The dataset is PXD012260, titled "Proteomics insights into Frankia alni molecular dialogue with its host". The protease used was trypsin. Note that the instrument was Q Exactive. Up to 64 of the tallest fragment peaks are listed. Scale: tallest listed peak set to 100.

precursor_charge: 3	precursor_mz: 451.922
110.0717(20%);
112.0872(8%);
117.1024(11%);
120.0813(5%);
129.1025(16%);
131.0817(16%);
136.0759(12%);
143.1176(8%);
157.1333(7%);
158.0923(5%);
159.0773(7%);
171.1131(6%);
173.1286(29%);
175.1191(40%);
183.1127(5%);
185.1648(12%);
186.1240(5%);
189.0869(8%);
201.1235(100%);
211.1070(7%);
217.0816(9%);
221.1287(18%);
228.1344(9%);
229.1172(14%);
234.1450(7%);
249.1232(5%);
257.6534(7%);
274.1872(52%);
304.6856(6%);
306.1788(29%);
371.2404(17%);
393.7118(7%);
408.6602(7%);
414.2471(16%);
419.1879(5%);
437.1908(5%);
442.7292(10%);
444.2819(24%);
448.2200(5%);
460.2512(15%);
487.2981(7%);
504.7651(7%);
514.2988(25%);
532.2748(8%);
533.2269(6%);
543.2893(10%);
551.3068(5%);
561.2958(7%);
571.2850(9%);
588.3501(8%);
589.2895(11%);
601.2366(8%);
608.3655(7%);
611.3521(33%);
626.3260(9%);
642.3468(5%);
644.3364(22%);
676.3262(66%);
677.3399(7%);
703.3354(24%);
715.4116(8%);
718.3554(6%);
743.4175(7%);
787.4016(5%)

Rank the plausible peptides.
AVRTDTVPPIER, firm, 99%

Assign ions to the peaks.
Imm-R-NH3: 112.0872
a2: 143.1176
y1-NH3: 158.0923
b2: 171.1131
y1: 175.1191
y4++: 257.6534
y5++: 306.1788
b9-H2O++: 460.2512
y4: 514.2988
b5: 543.2893
y5: 611.3521
b6-H2O: 626.3260
b6: 644.3364

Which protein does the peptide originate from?
Aspartate--tRNA(Asp/Asn) ligase (aspS, Q0RRF5), residues 281 to 292.

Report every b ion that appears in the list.
b2, b5 and b6.